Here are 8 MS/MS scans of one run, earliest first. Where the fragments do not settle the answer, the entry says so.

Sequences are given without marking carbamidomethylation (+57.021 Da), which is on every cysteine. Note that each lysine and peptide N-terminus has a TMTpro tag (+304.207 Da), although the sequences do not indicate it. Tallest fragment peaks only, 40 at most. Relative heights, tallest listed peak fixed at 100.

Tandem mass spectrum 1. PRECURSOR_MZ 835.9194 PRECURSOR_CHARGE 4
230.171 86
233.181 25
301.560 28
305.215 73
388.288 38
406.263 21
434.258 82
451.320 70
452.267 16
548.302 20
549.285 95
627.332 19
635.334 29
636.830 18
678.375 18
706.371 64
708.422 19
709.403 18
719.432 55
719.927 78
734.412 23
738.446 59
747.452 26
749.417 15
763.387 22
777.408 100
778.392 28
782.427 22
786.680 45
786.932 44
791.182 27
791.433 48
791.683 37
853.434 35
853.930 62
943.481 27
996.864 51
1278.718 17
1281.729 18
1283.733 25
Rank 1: ENSAAPS[Phospho]PGRPQSAS[Phospho]PAKEEQK via the M+2 peak [0.40] / ENSAAPS[Phospho]PGRPQ[Deamidated]SAS[Phospho]PAKEEQK via the M+1 peak [0.20] / ENSAAPS[Phospho]PGRPQS[Phospho]ASPAKEEQK via the M+2 peak [0.15] / ENSAAPS[Phospho]PGRPQSAS[Phospho]PAKEEQ[Deamidated]K via the M+1 peak [0.10]
Annotated peaks under the best match: 451.320 y1 | 708.422 y3 | 719.432 y7^2 | 434.258 b1 | 548.302 b2 | 635.334 b3 | 706.371 b4 | 777.408 b5 | 943.481 b7-H3PO4 | 627.332 b10-H3PO4^2 | 406.263 a1 | 678.375 a4 | 749.417 a5 | 305.215 whole tag

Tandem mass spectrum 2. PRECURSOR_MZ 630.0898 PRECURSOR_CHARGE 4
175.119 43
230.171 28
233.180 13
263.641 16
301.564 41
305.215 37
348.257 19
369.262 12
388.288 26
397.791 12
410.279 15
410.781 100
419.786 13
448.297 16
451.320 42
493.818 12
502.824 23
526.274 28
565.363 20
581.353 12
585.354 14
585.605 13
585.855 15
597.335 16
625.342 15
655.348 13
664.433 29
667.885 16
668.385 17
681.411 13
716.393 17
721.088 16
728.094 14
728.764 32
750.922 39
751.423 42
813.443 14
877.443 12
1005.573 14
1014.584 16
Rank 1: KT[Phospho]PS[Phospho]PVRATETEK via the M+1 peak [0.45] / KT[Phospho]PSPVRAT[Phospho]ETEK via the M+1 peak [0.15]
Annotated peaks under the best match: 451.320 y1 | 681.411 y3 | 667.885 y9^2 | 369.262 b1^2 | 750.922 y11-H3PO4^2 | 410.781 b2-H3PO4^2 | 625.342 prec-H2O^4 | 305.215 whole tag | 668.385 y9^2+i | 751.423 y11-H3PO4^2+i

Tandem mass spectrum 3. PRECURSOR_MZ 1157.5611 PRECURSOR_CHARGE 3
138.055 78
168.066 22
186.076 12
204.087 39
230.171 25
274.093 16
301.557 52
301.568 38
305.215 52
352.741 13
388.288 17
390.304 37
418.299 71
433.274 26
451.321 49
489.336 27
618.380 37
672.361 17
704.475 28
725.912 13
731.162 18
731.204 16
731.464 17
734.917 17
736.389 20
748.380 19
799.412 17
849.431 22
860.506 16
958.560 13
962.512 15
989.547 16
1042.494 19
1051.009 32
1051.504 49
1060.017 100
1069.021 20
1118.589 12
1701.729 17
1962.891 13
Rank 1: unidentified

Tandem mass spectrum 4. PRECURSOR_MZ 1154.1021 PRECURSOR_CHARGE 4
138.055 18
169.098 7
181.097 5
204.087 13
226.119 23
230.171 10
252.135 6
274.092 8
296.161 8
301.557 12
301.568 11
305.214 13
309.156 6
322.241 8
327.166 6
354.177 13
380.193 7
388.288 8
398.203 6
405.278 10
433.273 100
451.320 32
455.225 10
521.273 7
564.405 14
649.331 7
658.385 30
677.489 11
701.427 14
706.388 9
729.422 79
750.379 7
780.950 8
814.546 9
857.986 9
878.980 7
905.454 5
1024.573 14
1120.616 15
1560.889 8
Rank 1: QPQAPPTPQQTPATQTQGLPTQAQAT[Phospho]PQHQQQHLLK via the M+1 peak [0.80]
Annotated peaks: 451.320 y1 | 564.405 y2 | 677.489 y3 | 814.546 y4 | 1560.889 y10 | 780.950 y10^2 | 433.273 b1 | 658.385 b3 | 729.422 b4 | 1024.573 b7 | 857.986 y12-H3PO4^2 | 1120.616 y17-H3PO4^2 | 405.278 a1 | 701.427 a4 | 169.098 AP internal | 226.119 PQ internal | 296.161 PPT internal | 309.156 TPQ-H2O internal | 327.166 TPQ internal | 354.177 PQQ internal | 398.203 QTPA internal | 455.225 TPQQ internal | 521.273 PPTPQ internal | 649.331 PPTPQQ internal | 305.214 whole tag

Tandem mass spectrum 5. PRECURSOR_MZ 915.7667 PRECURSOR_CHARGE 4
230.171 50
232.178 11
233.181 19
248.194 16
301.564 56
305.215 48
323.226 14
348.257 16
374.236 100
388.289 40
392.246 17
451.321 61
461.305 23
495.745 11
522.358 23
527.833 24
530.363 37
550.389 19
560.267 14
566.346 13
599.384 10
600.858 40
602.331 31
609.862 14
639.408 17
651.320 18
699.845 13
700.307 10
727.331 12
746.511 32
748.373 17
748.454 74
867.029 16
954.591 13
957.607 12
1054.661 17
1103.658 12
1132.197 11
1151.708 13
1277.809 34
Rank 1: S[Phospho]PMPKS[Phospho]PVEEVKPKPEAK via the M+1 peak [0.90]
Annotated peaks: 451.321 y1 | 522.358 y2 | 748.454 y4 | 1277.809 y6 | 639.408 y6^2 | 1132.197 y12^2 | 700.307 b3 | 602.331 b3-H3PO4 | 566.346 b5-H3PO4^2 | 305.215 whole tag

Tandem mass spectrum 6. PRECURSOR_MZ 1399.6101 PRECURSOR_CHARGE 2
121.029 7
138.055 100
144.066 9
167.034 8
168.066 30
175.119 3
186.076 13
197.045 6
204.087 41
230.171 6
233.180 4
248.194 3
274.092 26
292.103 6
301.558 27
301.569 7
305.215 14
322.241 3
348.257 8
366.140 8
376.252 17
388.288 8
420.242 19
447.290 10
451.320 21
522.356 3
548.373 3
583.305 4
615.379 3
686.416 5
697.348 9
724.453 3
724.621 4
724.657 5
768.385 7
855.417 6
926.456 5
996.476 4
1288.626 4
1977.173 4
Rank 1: DYNASASTIS[Phospho]PPSS[Phospho]MEEDK via the M+1 peak [0.20] / DYNASAS[Phospho]TIS[Phospho]PPSSMEEDK via the M+1 peak [0.15] / DYNASASTIS[Phospho]PPS[Phospho]SMEEDK via the M+1 peak [0.15] / DYNASAST[Phospho]IS[Phospho]PPSSMEEDK via the M+1 peak [0.10]
Annotated peaks under the best match: 451.320 y1 | 420.242 b1 | 583.305 b2 | 697.348 b3 | 768.385 b4 | 855.417 b5 | 926.456 b6 | 305.215 whole tag

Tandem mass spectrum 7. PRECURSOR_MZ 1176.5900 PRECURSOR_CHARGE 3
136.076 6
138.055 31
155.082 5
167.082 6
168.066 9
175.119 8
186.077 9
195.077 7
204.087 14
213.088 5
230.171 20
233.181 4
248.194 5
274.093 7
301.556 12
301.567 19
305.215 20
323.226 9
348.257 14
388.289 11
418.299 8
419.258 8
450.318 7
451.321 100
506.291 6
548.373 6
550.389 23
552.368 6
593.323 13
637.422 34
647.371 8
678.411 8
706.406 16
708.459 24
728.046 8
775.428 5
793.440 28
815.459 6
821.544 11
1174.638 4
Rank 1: NSSLSPGLNTS[Phospho]NGDGSETETTSAILASVK via the M+2 peak [0.15] / NSSLSPGLNTSNGDGSETETTS[Phospho]AILASVK via the M+2 peak [0.15] / NSSLSPGLNTSNGDGS[Phospho]ETETTSAILASVK via the M+2 peak [0.15] / NSSLSPGLNTSNGDGSETET[Phospho]TSAILASVK via the M+2 peak [0.10]
Annotated peaks under the best match: 451.321 y1 | 550.389 y2 | 637.422 y3 | 708.459 y4 | 821.544 y5 | 419.258 b1 | 506.291 b2 | 593.323 b3 | 706.406 b4 | 793.440 b5 | 1174.638 b9 | 775.428 b5-H2O | 678.411 a4 | 155.082 PG internal | 305.215 whole tag

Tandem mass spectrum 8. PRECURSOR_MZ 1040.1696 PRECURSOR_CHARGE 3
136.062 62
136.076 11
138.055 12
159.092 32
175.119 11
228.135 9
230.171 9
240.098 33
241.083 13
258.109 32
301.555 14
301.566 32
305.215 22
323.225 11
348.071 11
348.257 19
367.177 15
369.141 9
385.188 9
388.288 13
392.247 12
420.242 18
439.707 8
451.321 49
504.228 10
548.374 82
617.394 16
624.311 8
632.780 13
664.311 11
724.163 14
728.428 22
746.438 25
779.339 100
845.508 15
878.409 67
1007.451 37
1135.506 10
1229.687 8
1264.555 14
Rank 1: DEDDVEQELANLDPTWVES[Phospho]PK via the M+1 peak [0.99]
Annotated peaks: 451.321 y1 | 548.374 y2 | 420.242 b1 | 664.311 b3 | 779.339 b4 | 878.409 b5 | 1007.451 b6 | 1135.506 b7 | 1264.555 b8 | 617.394 y3-H3PO4 | 746.438 y4-H3PO4 | 845.508 y5-H3PO4 | 1229.687 y8-H3PO4 | 392.247 a1 | 228.135 NL internal | 240.098 EQ-H2O internal | 258.109 EQ internal | 367.177 PTW-H2O internal | 385.188 PTW internal | 159.092 imm. W | 305.215 whole tag

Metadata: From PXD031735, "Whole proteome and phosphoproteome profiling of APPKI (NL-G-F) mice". The sample derives from Mus musculus. The sample: material: brain. Proteolysis: trypsin. Setup: Q Exactive HF, HCD.